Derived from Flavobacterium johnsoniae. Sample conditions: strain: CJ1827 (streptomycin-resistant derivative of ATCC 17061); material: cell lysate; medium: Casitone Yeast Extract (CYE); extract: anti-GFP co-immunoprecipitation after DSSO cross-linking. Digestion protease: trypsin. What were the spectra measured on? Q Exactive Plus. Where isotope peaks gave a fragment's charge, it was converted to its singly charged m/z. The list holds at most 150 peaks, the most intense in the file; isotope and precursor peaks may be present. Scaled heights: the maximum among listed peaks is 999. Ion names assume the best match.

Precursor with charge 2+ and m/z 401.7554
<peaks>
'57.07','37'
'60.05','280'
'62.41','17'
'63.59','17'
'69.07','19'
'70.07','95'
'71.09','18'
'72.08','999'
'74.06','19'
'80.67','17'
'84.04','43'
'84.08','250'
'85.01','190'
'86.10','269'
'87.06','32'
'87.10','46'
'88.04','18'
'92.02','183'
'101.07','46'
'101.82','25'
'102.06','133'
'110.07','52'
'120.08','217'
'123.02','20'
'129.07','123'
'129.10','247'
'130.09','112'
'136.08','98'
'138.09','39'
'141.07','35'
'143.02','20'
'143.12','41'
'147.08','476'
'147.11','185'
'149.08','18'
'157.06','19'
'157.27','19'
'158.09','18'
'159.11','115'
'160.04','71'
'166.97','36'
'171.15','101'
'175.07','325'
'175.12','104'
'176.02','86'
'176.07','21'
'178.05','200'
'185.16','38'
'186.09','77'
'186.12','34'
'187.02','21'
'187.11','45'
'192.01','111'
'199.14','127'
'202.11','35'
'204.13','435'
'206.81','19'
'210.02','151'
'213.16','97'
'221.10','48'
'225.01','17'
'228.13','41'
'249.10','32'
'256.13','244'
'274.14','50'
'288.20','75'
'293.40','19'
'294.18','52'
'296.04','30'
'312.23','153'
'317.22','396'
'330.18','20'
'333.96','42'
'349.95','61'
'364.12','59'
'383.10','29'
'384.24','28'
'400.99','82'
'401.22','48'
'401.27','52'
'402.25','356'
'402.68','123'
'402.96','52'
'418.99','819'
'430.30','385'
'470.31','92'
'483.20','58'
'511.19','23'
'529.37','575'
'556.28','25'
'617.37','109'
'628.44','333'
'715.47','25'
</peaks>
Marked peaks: 147.11: y1, 204.13: y2, 317.22: y3, 430.30: y4, 529.37: y5, 628.44: y6, 715.47: y7, 175.07: b2, 274.14: b3, 129.10: y1-H2O, 130.09: y1-NH3, 186.12: y2-H2O, 187.11: y2-NH3, 157.06: b2-H2O, 256.13: b3-H2O, 60.05: a1, 147.08: a2, 171.15: internal VV-CO, 185.16: internal VL-CO, 199.14: internal VV, 213.16: internal VL, 312.23: internal VVL, 72.08: Imm-V, 84.08: Imm-K-NH3, 86.10: Imm-L/I, 87.10: Imm-L/I isotope, 176.07: b2 isotope
First choice: SSVVLIGK - 99%
Calculated mass: 801.4960 Da; Matched intensity: 55%; Backbone bonds with an ion: 7 of 7; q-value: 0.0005; Protein match: DUF4835 family protein (SAMN05444388_104110, A0A1M5MB69); Location: 230-237; Species: Flavobacterium johnsoniae; Residues the ladder does not order: none